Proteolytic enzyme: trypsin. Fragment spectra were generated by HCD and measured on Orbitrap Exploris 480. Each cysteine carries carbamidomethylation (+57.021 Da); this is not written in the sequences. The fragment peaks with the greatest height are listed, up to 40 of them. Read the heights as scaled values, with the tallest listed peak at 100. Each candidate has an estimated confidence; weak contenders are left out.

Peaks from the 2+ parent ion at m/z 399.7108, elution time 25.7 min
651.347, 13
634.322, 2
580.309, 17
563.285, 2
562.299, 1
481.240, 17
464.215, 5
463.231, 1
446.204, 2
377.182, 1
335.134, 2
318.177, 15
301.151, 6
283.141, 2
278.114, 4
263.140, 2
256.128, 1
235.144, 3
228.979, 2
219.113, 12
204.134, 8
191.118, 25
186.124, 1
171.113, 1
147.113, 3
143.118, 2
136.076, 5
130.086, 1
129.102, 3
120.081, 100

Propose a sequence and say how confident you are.
FAVYNGK
Probability correct: 0.99
Competing matches: n/a

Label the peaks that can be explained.
120.081 is immonium F, 191.118 is a2, 481.240 is b4, 580.309 is y5, 318.177 is b3, 651.347 is y6, 219.113 is b2, 204.134 is y2, 301.151 is y3-NH3, 136.076 is immonium Y, 464.215 is y4-NH3, 278.114 is int. YN, 129.102 is y1-H2O, 235.144 is int. VY-CO, 147.113 is y1, 263.140 is int. VY, 143.118 is int. AV-CO, 563.285 is y5-NH3, 634.322 is y6-NH3, 335.134 is int. YNG, 171.113 is int. AV, 463.231 is b4-H2O, 377.182 is int. VYN, 186.124 is y2-H2O, 130.086 is y1-NH3

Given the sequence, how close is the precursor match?
The calculated value is m/z 399.7109, and the resulting error is -0.2 ppm.